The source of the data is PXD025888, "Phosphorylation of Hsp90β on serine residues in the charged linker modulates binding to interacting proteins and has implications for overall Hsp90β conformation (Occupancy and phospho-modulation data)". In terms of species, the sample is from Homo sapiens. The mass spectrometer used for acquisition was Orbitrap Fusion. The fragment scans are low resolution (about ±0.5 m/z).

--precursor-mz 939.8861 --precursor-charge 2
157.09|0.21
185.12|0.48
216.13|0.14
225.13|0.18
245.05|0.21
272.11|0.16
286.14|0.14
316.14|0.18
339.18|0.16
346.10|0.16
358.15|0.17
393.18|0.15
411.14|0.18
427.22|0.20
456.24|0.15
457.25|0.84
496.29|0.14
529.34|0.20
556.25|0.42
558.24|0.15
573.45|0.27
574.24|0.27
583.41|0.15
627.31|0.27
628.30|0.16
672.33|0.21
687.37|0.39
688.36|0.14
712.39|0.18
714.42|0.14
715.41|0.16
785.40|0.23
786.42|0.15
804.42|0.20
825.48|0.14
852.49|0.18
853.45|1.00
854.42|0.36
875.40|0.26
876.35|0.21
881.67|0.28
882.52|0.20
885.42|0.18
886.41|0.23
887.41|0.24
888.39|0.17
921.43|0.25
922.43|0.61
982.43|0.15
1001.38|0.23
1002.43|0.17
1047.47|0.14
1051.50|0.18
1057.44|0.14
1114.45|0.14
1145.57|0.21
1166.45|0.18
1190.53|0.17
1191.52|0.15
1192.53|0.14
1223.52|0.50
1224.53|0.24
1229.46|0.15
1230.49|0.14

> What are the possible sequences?
LAEDEGDS[Phospho]EPEAVGQSR[Label:13C(6)15N(4)]
Assignment confidence: 0.99

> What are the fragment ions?
272.11 -> y2, 457.25 -> y4, 556.25 -> y5, 627.31 -> y6, 853.45 -> y8, 427.22 -> y8²⁺, 982.43 -> y9, 558.24 -> b5, 1051.50 -> y10-H3PO4, 1166.45 -> y11-H3PO4, 1223.52 -> y12-H3PO4, 411.14 -> b4-H2O, 157.09 -> a2, 286.14 -> a3, 185.12 -> y1 or b2, 854.42 -> y8 13C, 1224.53 -> y12-H3PO4 13C

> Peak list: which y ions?
y2, y4, y5, y6, y8 and y9.

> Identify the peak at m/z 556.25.
Peak m/z 556.25 -> y5: the last 5 residues (VGQSR), charge 1+.